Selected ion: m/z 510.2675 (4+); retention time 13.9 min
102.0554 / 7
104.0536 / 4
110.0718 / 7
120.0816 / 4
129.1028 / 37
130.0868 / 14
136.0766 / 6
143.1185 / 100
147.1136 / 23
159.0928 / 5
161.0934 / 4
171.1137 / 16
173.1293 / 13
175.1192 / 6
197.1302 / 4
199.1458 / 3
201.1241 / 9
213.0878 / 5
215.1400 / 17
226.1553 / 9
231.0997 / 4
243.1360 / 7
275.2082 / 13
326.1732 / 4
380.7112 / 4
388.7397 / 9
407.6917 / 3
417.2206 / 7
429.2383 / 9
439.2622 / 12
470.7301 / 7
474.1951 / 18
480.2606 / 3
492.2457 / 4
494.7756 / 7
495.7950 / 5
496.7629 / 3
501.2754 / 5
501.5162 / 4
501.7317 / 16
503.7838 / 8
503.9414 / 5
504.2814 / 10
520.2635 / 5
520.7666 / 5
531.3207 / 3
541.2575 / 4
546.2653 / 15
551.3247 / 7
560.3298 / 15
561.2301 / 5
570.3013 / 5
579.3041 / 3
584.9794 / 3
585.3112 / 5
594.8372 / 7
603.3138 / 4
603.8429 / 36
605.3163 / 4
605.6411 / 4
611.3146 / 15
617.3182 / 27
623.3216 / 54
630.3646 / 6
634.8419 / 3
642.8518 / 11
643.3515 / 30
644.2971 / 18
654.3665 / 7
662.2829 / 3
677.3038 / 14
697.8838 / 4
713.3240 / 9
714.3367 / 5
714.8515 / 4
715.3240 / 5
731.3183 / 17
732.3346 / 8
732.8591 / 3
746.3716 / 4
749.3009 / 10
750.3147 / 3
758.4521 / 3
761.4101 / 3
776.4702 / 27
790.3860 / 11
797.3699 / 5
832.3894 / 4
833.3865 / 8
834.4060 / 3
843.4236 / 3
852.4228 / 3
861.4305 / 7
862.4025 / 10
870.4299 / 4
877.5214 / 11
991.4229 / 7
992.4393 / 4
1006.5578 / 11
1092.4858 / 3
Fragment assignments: {"y1": 147.1136, "y2": 275.2082, "y4": 551.3247, "y6": 776.4702, "y6^2": 388.7397, "y7": 877.5214, "y7^2": 439.2622, "y8": 1006.5578, "y8^2": 503.7838, "y9^2": 560.3298, "y10^2": 603.8429, "y11^2": 654.3665, "y12^2": 697.8838, "y13^3": 503.9414, "y15^3": 584.9794, "y16^3": 623.3216, "b2": 171.1137, "b6": 644.2971, "b8": 832.3894, "y1-H2O": 129.1028, "y1-NH3": 130.0868, "y6-H2O": 758.4521, "y8-H2O^2": 494.7756, "y10-H2O^2": 594.8372, "b7-H2O": 713.3240, "b8-H2O^2": 407.6917, "a2": 143.1185, "internal-SL-CO": 173.1293, "internal-SL": 201.1241, "internal-ET-H2O": 213.0878, "internal-LE-CO": 215.1400, "internal-PK": 226.1553, "internal-ET": 231.0997, "internal-LE": 243.1360, "internal-DRSD": 474.1951, "internal-PKFEK": 630.3646, "immonium E": 102.0554, "immonium F": 120.0816, "y15^3 iso1": 585.3112}
Putative peptide: GIDRSDSTSLETPKFEKK (99%)
Modifications: none
Elemental formula: C87H144N24O32
Theoretical neutral mass: 2037.0378 Da
Matched intensity: 58%
Protein: Glutamyl-tRNA(Gln) amidotransferase subunit A (gatA, Q6LX43)
Protein positions: 208-225
Protein's organism: Methanococcus maripaludis
Observed mass: 2037.041 Da
Residues the ladder does not order: G1-I2, R4-S5, P13-K14, F15-E16

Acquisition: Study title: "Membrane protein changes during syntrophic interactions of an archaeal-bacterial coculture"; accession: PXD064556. Species listed for the study: Nitratidesulfovibrio vulgaris str. Hildenborough and Methanococcus maripaludis S2. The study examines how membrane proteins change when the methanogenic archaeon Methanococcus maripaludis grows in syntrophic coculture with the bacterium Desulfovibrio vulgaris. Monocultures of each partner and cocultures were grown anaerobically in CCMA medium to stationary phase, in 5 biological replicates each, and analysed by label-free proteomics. The sample: material: whole cells; medium: CCMA medium, anaerobic, 37 °C; time: stationary phase. Cleavage enzyme: trypsin. The peptide ions were fragmented by HCD; the mass spectrometer was Orbitrap Exploris 480.